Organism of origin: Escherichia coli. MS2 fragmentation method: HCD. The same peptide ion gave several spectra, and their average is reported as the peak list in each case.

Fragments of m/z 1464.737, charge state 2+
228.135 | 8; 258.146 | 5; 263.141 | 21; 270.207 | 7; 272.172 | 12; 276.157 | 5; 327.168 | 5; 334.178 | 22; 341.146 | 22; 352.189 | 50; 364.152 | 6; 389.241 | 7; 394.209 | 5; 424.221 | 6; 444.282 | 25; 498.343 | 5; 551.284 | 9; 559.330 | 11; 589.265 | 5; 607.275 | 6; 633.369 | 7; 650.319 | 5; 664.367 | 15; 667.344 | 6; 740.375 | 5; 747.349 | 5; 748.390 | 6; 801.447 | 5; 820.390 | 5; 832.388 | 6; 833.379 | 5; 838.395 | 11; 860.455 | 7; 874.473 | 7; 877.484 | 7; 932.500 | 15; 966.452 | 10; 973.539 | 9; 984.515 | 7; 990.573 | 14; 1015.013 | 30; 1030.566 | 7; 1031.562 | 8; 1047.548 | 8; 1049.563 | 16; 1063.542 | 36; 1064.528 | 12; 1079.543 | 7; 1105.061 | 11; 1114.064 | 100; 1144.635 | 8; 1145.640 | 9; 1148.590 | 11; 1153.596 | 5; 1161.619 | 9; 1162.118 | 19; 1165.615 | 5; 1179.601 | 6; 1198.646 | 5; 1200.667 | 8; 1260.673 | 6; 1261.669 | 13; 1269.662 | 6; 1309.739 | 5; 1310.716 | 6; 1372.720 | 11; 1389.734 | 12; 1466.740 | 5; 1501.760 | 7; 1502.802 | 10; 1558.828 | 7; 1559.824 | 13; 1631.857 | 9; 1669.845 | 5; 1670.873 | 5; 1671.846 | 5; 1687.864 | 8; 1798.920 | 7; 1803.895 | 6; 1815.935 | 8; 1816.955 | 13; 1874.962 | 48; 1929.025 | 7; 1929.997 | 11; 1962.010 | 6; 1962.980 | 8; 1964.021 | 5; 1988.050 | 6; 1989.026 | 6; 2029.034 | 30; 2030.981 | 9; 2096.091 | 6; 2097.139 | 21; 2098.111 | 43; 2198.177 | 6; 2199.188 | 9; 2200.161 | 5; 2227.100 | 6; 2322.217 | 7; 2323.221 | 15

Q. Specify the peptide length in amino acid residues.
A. 27 residues in total.

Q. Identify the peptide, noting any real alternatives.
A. SGVTFDPQPALQQ[Deamidated]GELDLVMTSDILPR - 0.95; alternatively SGVTFDPQPALQ[Deamidated]QGELDLVMTSDILPR - 0.05
The doubt is over which residue is modified.

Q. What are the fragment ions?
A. 272.17 -> y2 | 498.34 -> y4 | 801.45 -> y7 | 932.50 -> y8 | 1031.56 -> y9 | 1144.64 -> y10 | 1372.72 -> y12 | 1501.76 -> y13 | 1558.83 -> y14 | 1687.86 -> y15 | 1815.94 -> y16 | 1929.03 -> y17 | 2097.14 -> y19 | 2322.22 -> y21 | 1161.62 -> y21++ | 607.28 -> b6 | 832.39 -> b8 | 1669.85 -> b16 | 1670.87 -> y15-NH3 | 1798.92 -> y16-NH3 | 327.17 -> b4-H2O | 589.27 -> b6-H2O | 833.38 -> b8 isotope | 1145.64 -> y10 isotope | 1162.12 -> y21++ isotope | 1816.96 -> y16 isotope | 1930.00 -> y17 isotope | 2098.11 -> y19 isotope | 2323.22 -> y21 isotope

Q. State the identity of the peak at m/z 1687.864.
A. That's y15 at m/z 1687.864, in other words the last 15 residues (QGELDLVMTSDILPR), charge 1+.

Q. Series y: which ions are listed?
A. y2, y4, y7, y8, y9, y10, y12, y13, y14, y15, y16, y17, y19 and y21.